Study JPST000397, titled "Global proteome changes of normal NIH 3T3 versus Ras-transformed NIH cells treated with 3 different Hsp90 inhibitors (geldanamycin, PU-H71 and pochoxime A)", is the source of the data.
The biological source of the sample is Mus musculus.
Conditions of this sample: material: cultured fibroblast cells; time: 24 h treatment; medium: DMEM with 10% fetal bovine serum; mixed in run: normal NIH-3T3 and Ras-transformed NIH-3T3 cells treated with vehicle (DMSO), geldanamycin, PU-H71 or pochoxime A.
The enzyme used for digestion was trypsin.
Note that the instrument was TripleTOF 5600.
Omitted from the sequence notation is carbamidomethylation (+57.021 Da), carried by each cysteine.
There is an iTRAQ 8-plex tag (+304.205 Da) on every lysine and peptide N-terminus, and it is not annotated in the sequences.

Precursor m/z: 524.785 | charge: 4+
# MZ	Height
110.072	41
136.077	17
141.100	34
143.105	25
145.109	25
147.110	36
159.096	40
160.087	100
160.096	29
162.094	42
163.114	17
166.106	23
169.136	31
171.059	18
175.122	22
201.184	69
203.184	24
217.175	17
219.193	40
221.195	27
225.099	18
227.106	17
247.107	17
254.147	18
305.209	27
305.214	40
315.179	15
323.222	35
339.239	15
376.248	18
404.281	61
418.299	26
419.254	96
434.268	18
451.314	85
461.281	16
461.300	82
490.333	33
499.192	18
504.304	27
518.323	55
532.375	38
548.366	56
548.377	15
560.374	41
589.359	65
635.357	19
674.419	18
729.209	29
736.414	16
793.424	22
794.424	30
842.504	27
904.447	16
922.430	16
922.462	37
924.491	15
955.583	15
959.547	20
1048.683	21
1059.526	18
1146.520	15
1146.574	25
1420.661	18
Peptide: VGVVQYSHEGTFEAIR
Probability: 90%
Chemical formula: C87[13C]7H146N25[15N]O28
Monoisotopic mass: 2095.1005 Da
Intensity explained: 25%
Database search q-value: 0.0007
Protein: Collagen alpha-2(VI) chain (Col6a2, Q02788)
Protein positions: 675-690
Species: Mus musculus
Precursor neutral mass: 2095.111 Da
Order not fixed by the main ion series: V4-Y6, G10-T11, F12-I15
What each peak is: 110.072: immonium H; 136.077: immonium Y; 175.122: y1; 305.214: whole tag; 404.281: b1; 461.300: b2; 532.375: a3; 560.374: b3; 635.357: y5; 793.424: y7; 904.447: y8-H2O; 922.462: y8; 1059.526: y9; 1146.574: y10; 1420.661: y12-NH3